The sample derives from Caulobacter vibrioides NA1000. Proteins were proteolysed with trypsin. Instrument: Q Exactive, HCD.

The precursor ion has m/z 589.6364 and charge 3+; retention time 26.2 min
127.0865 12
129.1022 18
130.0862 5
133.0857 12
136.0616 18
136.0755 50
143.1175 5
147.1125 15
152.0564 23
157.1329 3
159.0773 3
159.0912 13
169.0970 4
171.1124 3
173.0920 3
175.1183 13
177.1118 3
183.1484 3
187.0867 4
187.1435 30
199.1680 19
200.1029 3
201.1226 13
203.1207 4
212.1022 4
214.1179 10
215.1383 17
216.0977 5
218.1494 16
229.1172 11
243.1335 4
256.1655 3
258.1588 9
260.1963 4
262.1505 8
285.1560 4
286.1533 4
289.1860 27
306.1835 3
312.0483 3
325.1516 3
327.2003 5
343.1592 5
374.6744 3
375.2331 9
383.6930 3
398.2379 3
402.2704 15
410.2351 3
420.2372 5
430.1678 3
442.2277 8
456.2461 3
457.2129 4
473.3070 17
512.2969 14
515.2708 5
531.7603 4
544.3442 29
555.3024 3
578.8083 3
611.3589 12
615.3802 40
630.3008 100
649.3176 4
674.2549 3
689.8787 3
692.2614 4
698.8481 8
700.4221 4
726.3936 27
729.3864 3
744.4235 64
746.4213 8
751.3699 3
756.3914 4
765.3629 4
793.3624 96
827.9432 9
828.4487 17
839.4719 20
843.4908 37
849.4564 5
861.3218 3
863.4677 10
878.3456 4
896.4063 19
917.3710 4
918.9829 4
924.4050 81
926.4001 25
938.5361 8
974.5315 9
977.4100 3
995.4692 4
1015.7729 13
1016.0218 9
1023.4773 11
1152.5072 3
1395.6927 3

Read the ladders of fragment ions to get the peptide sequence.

Converting the precursor at m/z 589.6364 (3+) to neutral mass gives 1765.887 Da.

Starting from water plus a proton (19.018), the y series reads from the C-terminus:
y1 147.1125: +128.0947 = K
y2 218.1494: +71.0369 = A
y3 289.1860: +71.0366 = A
y4 402.2704: +113.0844 = L/I
y5 473.3070: +71.0366 = A
y6 544.3442: +71.0372 = A
y7 615.3802: +71.0360 = A
y8 744.4235: +129.0433 = E
y9 843.4908: +99.0673 = V
y10 974.5315: +131.0407 = M
The gap from the last y ion to the whole peptide (MH+) is 792.36, which corresponds to an unassigned stretch

We read the b series from the N-terminus, starting from a proton (1.007):
b(n) 515.2708: +514.2635 = an unassigned stretch
b(n) 630.3008: +115.0300 = D
b(n) 793.3624: +163.0616 = Y
b(n) 924.4050: +131.0426 = M
b(n) 1023.4773: +99.0723 = V
b(n) 1152.5072: +129.0299 = E

From these steps alone: [514.2635 Da]DYMVEAAALAAK. L stands for leucine or isoleucine, which have the same mass.

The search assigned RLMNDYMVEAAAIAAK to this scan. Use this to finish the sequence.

RLMN accounts for the 514.2635 gap (calc. 514.269).
Total: 1765.886 Da calculated, 1765.887 Da from the precursor.

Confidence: secure, 99%
What each peak is: 127.0865 b(2)-NH3²⁺, 129.1022 y(1)-H2O, 130.0862 y(1)-NH3, 136.0755 imm. Y, 147.1125 y(1), 201.1226 b(3)²⁺, 214.1179 AAA internal, 218.1494 y(2), 229.1172 VE internal, 256.1655 AAI internal, 289.1860 y(3), 327.2003 AAAI internal, 343.1592 EAAA internal, 402.2704 y(4), 473.3070 y(5), 515.2708 b(4), 544.3442 y(6), 615.3802 y(7), 630.3008 b(5), 744.4235 y(8), 793.3624 b(6), 843.4908 y(9), 896.4063 a(7), 924.4050 b(7), 974.5315 y(10), 1023.4773 b(8), 1152.5072 b(9)